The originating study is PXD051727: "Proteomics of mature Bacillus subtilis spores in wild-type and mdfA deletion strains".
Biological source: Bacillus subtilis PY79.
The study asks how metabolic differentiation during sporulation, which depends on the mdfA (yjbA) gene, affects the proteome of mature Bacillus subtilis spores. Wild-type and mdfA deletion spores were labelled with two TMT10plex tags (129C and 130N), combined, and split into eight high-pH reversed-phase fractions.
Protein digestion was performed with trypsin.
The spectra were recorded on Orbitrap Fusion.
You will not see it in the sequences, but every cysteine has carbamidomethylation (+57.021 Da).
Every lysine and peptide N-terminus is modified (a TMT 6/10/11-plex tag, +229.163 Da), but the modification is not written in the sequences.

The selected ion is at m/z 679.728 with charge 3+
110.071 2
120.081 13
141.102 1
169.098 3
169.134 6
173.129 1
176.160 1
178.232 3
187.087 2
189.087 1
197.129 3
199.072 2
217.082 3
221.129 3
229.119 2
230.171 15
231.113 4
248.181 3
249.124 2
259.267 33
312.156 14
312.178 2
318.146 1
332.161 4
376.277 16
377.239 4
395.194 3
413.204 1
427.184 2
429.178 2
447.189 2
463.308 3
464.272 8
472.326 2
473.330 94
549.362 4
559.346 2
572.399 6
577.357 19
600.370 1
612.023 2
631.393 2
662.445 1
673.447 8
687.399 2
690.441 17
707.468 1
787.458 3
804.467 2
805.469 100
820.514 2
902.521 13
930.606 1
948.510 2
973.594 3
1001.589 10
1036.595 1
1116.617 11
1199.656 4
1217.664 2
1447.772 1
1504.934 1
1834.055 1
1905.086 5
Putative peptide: FSILDPVN(deam)TFTVPK
P(correct): 0.99
Calculated mass: 2036.1600 Da
Matched intensity: 82%
Cleavages seen: 13 of 13
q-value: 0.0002
From protein: Probable NADH-dependent butanol dehydrogenase 1 (yugJ, O05239)
Protein's organism: Bacillus subtilis
Measured neutral mass: 2036.162 Da
Order taken from the database: none
Fragment ions: 120.08 (immonium F), 169.13 (PV-CO internal), 189.09 (N(deam)T-CO internal), 197.13 (PV internal), 199.07 (N(deam)T-H2O internal), 217.08 (N(deam)T internal), 221.13 (TF-CO internal), 229.12 (LD internal), 230.17 (cleaved tag), 231.11 (TF-H2O internal), 249.12 (TF internal), 312.16 (DPV internal), 376.28 (y1), 377.24 (b1), 413.20 (PVN(deam)T internal), 427.18 (DPVN(deam) internal), 464.27 (b2), 473.33 (y2), 549.36 (a3), 559.35 (b3-H2O), 572.40 (y3), 577.36 (b3), 662.45 (a4), 673.45 (y4), 690.44 (b4), 787.46 (y12++), 805.47 (b5), 820.51 (y5), 902.52 (b6), 973.59 (a7), 1001.59 (b7), 1036.60 (y7), 1116.62 (b8), 1199.66 (b9-H2O), 1217.66 (b9), 1447.77 (b11-H2O)